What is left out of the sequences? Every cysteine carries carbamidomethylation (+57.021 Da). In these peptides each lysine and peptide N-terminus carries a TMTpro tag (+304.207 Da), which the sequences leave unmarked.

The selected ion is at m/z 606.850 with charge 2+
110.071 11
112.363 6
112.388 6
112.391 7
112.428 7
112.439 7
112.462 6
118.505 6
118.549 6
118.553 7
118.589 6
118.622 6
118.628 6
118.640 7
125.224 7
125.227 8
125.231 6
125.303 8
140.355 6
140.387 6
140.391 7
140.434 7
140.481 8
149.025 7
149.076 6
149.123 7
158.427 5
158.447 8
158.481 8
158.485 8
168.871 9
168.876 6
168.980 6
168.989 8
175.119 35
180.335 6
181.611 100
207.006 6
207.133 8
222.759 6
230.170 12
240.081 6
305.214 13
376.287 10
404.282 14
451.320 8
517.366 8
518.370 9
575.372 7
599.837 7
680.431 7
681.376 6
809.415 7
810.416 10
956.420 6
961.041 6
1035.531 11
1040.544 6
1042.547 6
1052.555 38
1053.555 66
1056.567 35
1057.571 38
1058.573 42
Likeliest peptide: VLYTGAER
P(correct): 0.85
Next best: none in contention
Modifications: only the fixed ones
Elemental formula: C48[13C]7H90N12[15N]2O16
Bonds covered: 4 of 7
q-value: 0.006
Taxon: Homo sapiens
Measured neutral mass: 1211.685 Da
Stretches of unproven order: T4-E7
Interpreted peaks:
ion	m/z
y(1)	175.119
cleaved tag	305.214
a(1)	376.287
b(1)	404.282
b(2)	517.366
b(3)	680.431
y(7)	809.415

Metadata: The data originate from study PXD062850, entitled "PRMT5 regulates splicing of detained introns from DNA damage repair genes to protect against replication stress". The origin of the sample is Homo sapiens. The sample: material: Merkel cell carcinoma cells. Enzymatic digestion was performed using trypsin. Run on Orbitrap Eclipse, fragmented with HCD.